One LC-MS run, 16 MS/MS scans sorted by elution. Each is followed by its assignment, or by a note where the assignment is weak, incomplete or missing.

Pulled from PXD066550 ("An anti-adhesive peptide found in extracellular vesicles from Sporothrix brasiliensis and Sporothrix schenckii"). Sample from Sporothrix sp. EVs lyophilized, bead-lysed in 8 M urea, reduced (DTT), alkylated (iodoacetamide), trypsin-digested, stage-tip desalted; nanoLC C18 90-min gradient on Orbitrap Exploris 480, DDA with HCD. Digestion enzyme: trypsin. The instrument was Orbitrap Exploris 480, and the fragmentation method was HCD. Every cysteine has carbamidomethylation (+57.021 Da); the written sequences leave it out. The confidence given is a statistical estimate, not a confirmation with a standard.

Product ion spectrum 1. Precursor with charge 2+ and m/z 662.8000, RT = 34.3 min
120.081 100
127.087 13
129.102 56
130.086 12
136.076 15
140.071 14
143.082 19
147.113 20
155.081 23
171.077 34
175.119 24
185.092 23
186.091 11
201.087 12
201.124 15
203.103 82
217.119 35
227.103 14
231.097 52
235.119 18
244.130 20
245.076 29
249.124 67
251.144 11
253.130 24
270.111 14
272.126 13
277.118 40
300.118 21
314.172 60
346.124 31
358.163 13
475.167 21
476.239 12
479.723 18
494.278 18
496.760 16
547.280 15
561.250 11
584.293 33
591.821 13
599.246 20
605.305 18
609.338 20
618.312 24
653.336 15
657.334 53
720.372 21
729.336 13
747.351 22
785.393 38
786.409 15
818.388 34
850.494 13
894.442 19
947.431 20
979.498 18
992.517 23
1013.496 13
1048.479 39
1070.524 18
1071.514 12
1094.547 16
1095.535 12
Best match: FETEAEAAEEAK [99%]
Precursor error: +1.8 ppm
Identified fragments:
imm(F) 120.081
a2 249.124
y1-H2O 129.102
b2 277.118
y10 1048.479
y8 818.388
y6 618.312
y7 747.351
y1 147.113
y9 947.431
y2-NH3 201.124
internal AEA 272.126
y7-H2O 729.336
y1-NH3 130.086
y4 476.239

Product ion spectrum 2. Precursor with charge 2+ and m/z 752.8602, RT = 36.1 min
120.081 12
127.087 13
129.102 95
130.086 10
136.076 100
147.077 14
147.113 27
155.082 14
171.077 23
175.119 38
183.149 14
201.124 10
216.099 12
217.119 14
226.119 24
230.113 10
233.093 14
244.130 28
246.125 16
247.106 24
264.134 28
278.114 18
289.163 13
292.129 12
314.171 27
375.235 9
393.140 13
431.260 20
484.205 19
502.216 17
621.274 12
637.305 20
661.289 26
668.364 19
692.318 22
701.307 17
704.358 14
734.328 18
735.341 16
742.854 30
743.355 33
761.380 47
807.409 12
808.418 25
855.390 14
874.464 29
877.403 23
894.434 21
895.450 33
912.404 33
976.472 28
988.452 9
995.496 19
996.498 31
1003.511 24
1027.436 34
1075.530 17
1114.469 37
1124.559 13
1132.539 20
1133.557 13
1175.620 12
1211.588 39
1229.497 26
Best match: QYSQTSGLGNYQR with an M+3 precursor [80%] or other [20%]
Identified fragments:
imm(Y) 136.076
y1 175.119
y9+i 996.498
a2 264.134
y7+i 808.418
y8 894.434
y5 637.305
y9 995.496
b2 292.129
y7 807.409

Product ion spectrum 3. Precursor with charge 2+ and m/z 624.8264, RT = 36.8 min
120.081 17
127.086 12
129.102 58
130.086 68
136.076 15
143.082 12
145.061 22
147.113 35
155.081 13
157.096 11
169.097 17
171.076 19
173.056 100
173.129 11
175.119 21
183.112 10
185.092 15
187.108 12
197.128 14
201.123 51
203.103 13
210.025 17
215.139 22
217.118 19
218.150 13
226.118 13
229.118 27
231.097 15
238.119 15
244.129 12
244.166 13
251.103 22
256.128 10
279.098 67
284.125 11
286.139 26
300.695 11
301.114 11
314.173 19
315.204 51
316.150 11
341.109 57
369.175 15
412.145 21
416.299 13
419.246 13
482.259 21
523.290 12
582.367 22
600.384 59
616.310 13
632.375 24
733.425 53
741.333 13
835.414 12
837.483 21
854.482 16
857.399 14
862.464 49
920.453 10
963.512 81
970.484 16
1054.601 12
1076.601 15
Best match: [+43.0058]-EITETSEIRK [90%]
Precursor error: +2.0 ppm
Protein match: Fatty acid synthase subunit alpha (FAS1_1, A0ABP0B1I3)
Identified fragments:
b1 173.056
y8 963.512
y1-NH3 130.086
y1-H2O 129.102
y6 733.425
y7 862.464
y1 147.113
b2 286.139
y5 632.375
a1 145.061
y8(2+) 482.259
y9 1076.601
b3-H2O 369.175
p-NH3(2+) 616.310
y3 416.299

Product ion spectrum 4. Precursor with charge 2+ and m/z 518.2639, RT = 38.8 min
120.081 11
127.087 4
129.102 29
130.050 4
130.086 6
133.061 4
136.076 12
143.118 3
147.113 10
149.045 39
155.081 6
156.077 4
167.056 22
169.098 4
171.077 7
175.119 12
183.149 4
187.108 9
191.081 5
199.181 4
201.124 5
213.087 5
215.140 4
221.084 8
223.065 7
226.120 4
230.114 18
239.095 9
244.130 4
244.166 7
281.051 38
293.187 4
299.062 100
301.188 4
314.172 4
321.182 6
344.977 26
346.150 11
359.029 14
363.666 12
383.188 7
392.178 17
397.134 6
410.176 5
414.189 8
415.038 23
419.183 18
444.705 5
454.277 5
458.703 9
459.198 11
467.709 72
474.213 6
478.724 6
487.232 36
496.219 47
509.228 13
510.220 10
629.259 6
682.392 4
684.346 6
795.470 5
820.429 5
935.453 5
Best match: VDYNELGPK with an M+1 precursor [80%] or other [20%]
Identified fragments:
y1-H2O 129.102
imm(Y) 136.076
y1 147.113
a2 187.108
y2 244.166
y1-NH3 130.086
y8 935.453
y7 820.429
y3 301.188

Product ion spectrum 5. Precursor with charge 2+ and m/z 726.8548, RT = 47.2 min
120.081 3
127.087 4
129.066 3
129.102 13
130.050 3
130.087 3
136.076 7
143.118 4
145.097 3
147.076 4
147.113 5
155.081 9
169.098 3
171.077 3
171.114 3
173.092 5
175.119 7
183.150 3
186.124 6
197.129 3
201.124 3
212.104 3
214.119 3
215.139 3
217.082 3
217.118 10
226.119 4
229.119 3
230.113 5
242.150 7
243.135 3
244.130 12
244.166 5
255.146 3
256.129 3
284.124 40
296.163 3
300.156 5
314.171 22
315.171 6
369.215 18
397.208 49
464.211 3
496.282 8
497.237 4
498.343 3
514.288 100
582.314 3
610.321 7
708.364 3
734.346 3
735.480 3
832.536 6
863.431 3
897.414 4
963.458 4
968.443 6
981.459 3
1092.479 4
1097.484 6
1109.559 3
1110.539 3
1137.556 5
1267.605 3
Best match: IAGLEAYQEQSSR with an M+1 precursor [65%] or other [35%]
Identified fragments:
imm(Y) 136.076
y1 175.119
b3 242.150
y9 1097.484
y8 968.443
y7 897.414
y6 734.346
y11 1267.605

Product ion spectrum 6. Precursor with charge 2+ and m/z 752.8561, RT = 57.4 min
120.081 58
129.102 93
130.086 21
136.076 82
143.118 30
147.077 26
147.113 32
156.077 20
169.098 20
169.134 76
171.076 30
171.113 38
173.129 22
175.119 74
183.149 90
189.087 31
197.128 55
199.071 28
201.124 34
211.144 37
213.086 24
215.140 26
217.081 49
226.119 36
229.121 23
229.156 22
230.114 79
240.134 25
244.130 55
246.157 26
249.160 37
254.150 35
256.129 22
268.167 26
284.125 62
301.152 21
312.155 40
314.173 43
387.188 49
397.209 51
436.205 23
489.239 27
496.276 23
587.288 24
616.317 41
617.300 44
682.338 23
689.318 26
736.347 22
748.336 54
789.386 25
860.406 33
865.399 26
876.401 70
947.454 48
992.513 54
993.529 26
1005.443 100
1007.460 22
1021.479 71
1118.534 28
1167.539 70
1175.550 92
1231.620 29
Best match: DTLGLQ[+0.9840]QMQNEAR [98%]
Precursor error: -0.7 ppm
Identified fragments:
y8 1005.443
y10 1175.550
y1 175.119
y7 876.401
y6 748.336
b2 217.081
b4 387.188
y5 617.300
b3-H2O 312.155
a2 189.087
y9 1118.534
b2-H2O 199.071
y4 489.239
y2 246.157

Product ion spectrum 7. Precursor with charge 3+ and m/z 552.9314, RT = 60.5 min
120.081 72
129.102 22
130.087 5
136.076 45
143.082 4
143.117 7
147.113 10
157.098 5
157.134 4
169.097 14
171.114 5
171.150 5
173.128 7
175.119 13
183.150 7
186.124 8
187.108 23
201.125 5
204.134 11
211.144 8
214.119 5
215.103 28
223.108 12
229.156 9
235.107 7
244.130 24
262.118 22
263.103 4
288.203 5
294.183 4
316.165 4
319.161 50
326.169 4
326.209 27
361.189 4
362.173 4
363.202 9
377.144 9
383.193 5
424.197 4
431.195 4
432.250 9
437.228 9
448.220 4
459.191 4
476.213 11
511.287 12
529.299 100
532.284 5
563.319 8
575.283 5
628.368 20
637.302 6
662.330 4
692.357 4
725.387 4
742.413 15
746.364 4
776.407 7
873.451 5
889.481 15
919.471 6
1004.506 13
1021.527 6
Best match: YGEFHSELESISTR with an M+2 precursor [70%] or other [30%]
Identified fragments:
imm(F) 120.081
imm(Y) 136.076
y1 175.119
y9-NH3 1004.506
y3 363.202
y5 563.319
y9 1021.527
y6 692.357
y13(2+) 746.364

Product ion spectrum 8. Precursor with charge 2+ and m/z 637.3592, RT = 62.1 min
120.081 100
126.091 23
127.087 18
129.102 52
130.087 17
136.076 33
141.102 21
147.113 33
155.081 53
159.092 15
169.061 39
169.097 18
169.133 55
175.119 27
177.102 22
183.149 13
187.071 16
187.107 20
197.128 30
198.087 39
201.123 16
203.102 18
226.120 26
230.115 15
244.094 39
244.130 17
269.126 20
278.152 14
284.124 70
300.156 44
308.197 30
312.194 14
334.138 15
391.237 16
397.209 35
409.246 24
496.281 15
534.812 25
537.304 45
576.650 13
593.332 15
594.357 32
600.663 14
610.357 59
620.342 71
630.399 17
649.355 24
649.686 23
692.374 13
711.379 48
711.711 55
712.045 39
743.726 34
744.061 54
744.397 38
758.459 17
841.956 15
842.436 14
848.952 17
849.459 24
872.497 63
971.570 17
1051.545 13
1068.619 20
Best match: GFPVNQSVGVLR with an M+1 precursor [90%]
Identified fragments:
imm(F) 120.081
y8 872.497
y1 175.119
y10(2+) 534.812
a2 177.102
y10 1068.619
y6 630.399
y9 971.570
y7 758.459

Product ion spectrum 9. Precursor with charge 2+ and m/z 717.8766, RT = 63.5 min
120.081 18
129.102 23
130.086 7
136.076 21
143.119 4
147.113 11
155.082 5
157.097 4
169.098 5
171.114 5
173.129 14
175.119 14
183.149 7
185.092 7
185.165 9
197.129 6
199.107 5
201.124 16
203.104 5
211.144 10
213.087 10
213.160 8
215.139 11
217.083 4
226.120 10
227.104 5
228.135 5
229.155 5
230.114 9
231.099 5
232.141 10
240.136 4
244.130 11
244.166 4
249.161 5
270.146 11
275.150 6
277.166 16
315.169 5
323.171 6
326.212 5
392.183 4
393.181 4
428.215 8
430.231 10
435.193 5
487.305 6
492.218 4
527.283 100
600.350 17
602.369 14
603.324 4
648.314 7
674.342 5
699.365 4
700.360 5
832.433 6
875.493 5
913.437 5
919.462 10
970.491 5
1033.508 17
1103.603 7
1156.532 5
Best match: ISSINSIAAICER with an M+1 precursor [99%]
Identified fragments:
y9 1033.508
b2 201.124
y1 175.119
a2 173.129
b3-H2O 270.146
y8 919.462
y5 648.314
y7 832.433

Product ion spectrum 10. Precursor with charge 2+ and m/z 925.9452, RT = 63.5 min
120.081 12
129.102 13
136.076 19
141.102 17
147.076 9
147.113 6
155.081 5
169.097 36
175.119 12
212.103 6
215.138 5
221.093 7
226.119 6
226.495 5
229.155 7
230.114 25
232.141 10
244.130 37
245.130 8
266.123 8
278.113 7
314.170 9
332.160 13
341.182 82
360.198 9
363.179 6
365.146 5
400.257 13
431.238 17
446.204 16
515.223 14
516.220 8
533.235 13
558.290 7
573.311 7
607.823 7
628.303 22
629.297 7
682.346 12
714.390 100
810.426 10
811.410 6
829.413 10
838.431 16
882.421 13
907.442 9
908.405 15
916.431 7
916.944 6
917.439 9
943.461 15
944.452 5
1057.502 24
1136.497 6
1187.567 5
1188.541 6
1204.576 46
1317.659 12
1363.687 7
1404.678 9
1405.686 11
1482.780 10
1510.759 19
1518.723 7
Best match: PAYNSIFNNDPSVAQGR with an M+1 precursor [99%]
Protein match: Actin-related protein 2/3 complex subunit 3 (ARC18, A0ABP0B996)
Identified fragments:
y7 714.390
y11 1204.576
b2 169.097
y10 1057.502
b6-H2O 628.303
imm(Y) 136.076
a2 141.102
y4 431.238
b4 446.204
y9 943.461
b5-H2O 515.223
b3 332.160
b5 533.235
imm(F) 120.081
y1 175.119
y12 1317.659
y13+i 1405.686
y8 829.413
y2 232.141
y3 360.198
y13 1404.678
p-NH3(2+)+i 917.439
b8 907.442
b6-NH3 629.297
internal YN 278.113
p-H2O(2+) 916.431
y14 1518.723
b10 1136.497
y8-H2O 811.410
p-NH3(2+) 916.944
internal YNS 365.146

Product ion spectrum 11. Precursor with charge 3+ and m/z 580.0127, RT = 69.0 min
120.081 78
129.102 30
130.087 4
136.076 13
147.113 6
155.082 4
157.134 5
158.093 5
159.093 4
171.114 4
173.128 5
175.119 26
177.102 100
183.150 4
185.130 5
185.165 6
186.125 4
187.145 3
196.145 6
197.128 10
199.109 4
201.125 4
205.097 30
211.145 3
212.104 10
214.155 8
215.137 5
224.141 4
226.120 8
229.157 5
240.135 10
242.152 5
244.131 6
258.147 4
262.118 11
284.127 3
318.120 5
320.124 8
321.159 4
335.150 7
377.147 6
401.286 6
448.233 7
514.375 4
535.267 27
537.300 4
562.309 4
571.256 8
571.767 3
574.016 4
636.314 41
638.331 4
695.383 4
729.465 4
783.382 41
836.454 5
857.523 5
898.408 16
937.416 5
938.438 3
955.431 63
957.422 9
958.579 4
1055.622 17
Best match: QLALEKPTGANTLLLR [90%]
Precursor error: +0.8 ppm
Identified fragments:
y1 175.119
y10 1055.622
a2 214.155
y3 401.286
y8 857.523
y1-NH3 158.093
b2 242.152
y6 729.465
b2-H2O 224.141
y4 514.375
b11(2+) 562.309
b5-H2O 537.300
y9 958.579
p-H2O(3+) 574.016

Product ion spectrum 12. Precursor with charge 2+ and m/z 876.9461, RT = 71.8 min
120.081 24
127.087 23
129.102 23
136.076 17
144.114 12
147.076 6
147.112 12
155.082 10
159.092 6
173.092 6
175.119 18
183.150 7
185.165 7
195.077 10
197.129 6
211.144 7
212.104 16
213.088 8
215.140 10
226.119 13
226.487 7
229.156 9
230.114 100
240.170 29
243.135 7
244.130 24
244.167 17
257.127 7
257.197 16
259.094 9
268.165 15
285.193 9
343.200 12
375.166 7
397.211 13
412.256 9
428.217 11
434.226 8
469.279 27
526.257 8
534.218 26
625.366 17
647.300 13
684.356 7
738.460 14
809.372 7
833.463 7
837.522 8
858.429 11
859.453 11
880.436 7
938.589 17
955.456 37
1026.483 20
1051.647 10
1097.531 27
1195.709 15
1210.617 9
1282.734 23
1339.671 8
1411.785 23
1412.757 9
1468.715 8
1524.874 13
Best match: [+43.0058]-KIEEIAAPNYFTADK [60%] or K[+43.0058]IEEIAAPNYFTADK [25%] or other [15%]
The fragments leave the site open.
Identified fragments (first sequence):
y8 955.456
y10 1097.531
y2-H2O 244.130
imm(F) 120.081
y1-H2O 129.102
y9 1026.483
imm(Y) 136.076
a2 257.197
b2-NH3 268.165
b3-NH3 397.211
a1 144.114
y1 147.112
b2 285.193
y11 1210.617
y13 1468.715
y4 434.226
b4-NH3 526.257
y12 1339.671
internal PNY 375.166

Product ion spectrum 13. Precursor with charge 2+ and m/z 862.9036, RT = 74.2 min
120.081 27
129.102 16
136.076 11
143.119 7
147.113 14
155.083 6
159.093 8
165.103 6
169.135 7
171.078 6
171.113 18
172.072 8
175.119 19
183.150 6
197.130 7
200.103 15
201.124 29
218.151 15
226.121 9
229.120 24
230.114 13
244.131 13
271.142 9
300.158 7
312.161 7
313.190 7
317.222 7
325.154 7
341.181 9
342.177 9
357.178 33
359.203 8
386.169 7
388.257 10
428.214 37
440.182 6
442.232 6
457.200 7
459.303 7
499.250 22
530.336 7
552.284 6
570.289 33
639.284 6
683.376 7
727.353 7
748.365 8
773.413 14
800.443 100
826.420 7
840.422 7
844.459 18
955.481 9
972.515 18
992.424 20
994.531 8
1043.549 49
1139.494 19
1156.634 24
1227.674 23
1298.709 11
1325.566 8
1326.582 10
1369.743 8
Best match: VAVEWFEDSAESQAR with an M+1 precursor [90%]
Identified fragments:
imm(F) 120.081
y9 992.424
y10 1139.494
y1 175.119
b2 171.113
y7 748.365
imm(W) 159.093
y11 1325.566
a2 143.119

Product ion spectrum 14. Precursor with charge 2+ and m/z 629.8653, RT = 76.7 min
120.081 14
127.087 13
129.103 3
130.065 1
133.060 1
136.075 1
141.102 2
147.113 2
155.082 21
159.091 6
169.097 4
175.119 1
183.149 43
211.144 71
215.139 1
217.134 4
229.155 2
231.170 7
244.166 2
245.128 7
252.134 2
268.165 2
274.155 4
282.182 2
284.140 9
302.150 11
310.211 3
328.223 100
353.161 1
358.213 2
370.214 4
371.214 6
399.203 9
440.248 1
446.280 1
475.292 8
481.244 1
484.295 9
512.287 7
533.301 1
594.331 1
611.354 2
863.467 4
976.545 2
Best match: APLLGFSQLSPK with an M+1 precursor [40%] or other [60%]
Identified fragments:
imm(F) 120.081
y8 863.467
b2 169.097
y1-H2O 129.103
b3 282.182
a2 141.102
y9 976.545
y1 147.113
y2 244.166

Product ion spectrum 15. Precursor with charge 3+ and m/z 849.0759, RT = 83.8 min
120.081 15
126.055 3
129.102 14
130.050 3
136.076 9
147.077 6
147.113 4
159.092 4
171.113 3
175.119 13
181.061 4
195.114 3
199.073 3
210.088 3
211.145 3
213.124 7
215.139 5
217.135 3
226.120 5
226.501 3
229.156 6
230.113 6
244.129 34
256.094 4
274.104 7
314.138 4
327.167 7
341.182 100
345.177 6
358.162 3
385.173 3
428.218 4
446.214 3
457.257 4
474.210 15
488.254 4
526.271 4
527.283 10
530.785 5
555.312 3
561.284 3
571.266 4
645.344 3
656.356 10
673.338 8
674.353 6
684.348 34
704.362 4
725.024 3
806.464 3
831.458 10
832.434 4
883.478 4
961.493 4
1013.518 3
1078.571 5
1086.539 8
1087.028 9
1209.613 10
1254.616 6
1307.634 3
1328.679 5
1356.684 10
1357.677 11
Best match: ESGVPTDAYFAVEEIKDDGTTTAK with an M+1 precursor [60%] or other [40%]
Identified fragments:
imm(F) 120.081
y1-H2O 129.102
imm(Y) 136.076
b3 274.104
y1 147.113
b3-H2O 256.094
y6-NH3 561.284
y12 1307.634
b2-H2O 199.073

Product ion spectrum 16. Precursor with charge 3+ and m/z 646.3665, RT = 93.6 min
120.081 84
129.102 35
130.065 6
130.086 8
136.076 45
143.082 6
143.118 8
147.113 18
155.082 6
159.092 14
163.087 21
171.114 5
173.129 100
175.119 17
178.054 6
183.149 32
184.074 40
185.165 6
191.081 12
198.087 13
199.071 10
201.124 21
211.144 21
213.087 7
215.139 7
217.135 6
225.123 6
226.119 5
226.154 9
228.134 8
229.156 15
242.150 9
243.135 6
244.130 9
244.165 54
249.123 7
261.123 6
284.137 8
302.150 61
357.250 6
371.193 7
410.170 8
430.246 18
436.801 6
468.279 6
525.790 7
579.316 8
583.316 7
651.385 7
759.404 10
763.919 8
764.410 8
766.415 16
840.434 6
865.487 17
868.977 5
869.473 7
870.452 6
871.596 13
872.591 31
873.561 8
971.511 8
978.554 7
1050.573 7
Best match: SLPIKEYQIVDFFLPK [99%]
Precursor error: +3.4 ppm
Identified fragments:
a2 173.129
imm(F) 120.081
y2 244.165
imm(Y) 136.076
y1-H2O 129.102
b2 201.124
y1 147.113
y7 865.487
y6 766.415
internal PIKEYQ 759.404
y2-H2O 226.154
y1-NH3 130.086
internal DFF 410.170
y12(2+) 763.919
y14(2+)+i 869.473
y5 651.385
y8 978.554
y3 357.250
internal PIKE 468.279
y14(2+) 868.977